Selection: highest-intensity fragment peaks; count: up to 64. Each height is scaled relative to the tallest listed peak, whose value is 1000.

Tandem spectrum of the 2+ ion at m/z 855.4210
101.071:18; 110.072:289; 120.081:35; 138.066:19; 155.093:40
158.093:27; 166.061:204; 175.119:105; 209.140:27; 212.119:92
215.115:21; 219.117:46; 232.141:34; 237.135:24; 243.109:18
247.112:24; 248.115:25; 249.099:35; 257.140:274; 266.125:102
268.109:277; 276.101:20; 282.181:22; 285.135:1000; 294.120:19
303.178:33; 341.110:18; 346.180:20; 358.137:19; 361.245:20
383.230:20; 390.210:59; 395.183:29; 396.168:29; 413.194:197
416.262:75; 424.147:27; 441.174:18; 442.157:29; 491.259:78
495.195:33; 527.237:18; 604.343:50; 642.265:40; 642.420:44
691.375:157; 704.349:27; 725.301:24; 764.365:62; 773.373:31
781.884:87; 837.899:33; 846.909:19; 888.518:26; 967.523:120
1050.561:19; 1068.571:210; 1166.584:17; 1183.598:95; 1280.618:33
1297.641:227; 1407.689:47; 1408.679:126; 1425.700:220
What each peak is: 175.119 y1 +R | 232.141 y2 +G | 303.178 y3 +A | 390.210 y4 +S | 491.259 y5 +T | 604.343 y6 +L | 691.375 y7 +S | 967.523 y9 +IY | 1068.571 y10 +T | 1183.598 y11 +D | 1297.641 y12 +N | 1425.700 y13 +Q | 781.884 y14(2+) +H | 285.135 b2 +FH | 413.194 b3 +Q | 527.237 b4 +N | 642.265 b5 +D | 158.093 y1-NH3 | 215.115 y2-NH3 | 1050.561 y10-H2O | 1280.618 y12-NH3 | 1407.689 y13-H2O | 1408.679 y13-NH3 | 704.349 y13-H2O(2+) | 773.373 y14-NH3(2+) | 395.183 b3-H2O | 396.168 b3-NH3 | 725.301 b6-H2O | 257.140 a2 | 846.909 parent-NH3(2+) | 243.109 int(QN) | 266.125 int(HQ) | 358.137 int(QND) | 495.195 int(HQND) | 101.071 immonium Q | 110.072 immonium H | 120.081 immonium F
Assignment: FHQNDTIYSLTSAGR
Reliability: almost certain, 99%
PTMs: none
Molecular formula: C74H112N22O25
Theoretical neutral mass: 1708.8169 Da
Precursor error: +6.2 ppm
Bonds covered: 13 of 14
Protein: Cytochrome P450 4A11 (CYP4A11, Q02928)
Species: Homo sapiens

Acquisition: Sample origin: Homo sapiens. Sample details: clinical group: histologically normal; time: adult; material: kidney; extract: basic reversed-phase peptide fractionation; method: basic reversed-phase fractionation, LTQ Orbitrap Velos; fraction: 13. Tandem mass spectra were obtained by HCD.